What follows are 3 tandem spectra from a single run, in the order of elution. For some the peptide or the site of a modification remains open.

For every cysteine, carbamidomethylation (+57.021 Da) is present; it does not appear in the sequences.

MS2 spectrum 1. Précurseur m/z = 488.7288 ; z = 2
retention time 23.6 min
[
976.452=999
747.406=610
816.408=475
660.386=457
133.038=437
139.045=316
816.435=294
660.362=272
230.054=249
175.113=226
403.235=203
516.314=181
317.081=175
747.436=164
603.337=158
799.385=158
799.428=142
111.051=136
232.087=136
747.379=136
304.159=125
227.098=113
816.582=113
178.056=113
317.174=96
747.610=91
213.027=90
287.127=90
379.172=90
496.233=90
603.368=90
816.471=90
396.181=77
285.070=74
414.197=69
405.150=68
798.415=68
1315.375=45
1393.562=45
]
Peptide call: no peptide assigned
Measured neutral mass: 975.443 Da

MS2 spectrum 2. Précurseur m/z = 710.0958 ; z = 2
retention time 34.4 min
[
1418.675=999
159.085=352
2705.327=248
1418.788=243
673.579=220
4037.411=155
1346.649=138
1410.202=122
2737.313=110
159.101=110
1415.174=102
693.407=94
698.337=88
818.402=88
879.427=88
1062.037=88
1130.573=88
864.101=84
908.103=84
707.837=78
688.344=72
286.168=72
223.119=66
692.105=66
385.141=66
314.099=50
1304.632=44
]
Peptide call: no reliable match
Measured neutral mass: 1418.177 Da

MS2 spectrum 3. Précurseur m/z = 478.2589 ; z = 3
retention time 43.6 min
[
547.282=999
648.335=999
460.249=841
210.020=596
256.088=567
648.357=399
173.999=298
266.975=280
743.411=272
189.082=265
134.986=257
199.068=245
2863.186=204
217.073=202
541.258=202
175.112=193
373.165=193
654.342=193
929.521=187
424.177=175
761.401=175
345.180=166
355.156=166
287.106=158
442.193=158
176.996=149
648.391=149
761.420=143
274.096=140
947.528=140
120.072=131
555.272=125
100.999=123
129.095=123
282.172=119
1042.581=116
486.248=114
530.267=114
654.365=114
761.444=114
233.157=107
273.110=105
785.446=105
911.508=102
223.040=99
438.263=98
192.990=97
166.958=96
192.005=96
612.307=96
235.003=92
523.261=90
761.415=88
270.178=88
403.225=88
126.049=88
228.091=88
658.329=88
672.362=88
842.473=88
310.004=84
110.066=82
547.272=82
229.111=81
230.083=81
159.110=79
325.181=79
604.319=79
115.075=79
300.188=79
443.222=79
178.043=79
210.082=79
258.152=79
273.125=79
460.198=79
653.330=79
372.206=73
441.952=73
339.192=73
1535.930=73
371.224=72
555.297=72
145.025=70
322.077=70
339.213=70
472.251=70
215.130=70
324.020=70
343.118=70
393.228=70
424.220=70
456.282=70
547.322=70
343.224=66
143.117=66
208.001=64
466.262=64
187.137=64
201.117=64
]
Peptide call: DTGVISVLTSGLDR 99%
Elemental formula: C60H105N17O23
Measured neutral mass: 1431.755 Da
Residues the ladder does not order: D1-V4, S6-V7, L12-R14
Interpreted peaks:
199.068: b2-H2O
256.088: b3-H2O
355.156: b4-H2O
372.206: y7-H2O^2
373.165: b4
403.225: y3
443.222: y4-NH3
460.249: y4
472.251: precursor-H2O^3
486.248: b5
530.267: y5-NH3
547.282: y5
555.272: b6-H2O
648.335: y6
654.342: b7-H2O
672.362: b7
743.411: y7-H2O
761.415: y7
785.446: b8
842.473: y8-H2O
929.521: y9-H2O
947.528: y9
1042.581: y10-H2O

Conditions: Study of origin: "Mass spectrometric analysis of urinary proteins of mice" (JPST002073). Sample: Mus musculus. The study identifies urinary proteins that rise when proximal tubular endocytic uptake via megalin is lost. Urine from conditional megalin knockout mice was compared with control mice, and urine from cilastatin-treated C57BL/6J mice with vehicle-treated mice, with four mice per group and two injections per sample. Mouse urinary proteins analysed by semiquantitative LC-MS/MS on a TripleTOF 5600. Experimental condition: material: urine. Enzymatic digestion was performed using trypsin. The mass spectrometer was TripleTOF 5600.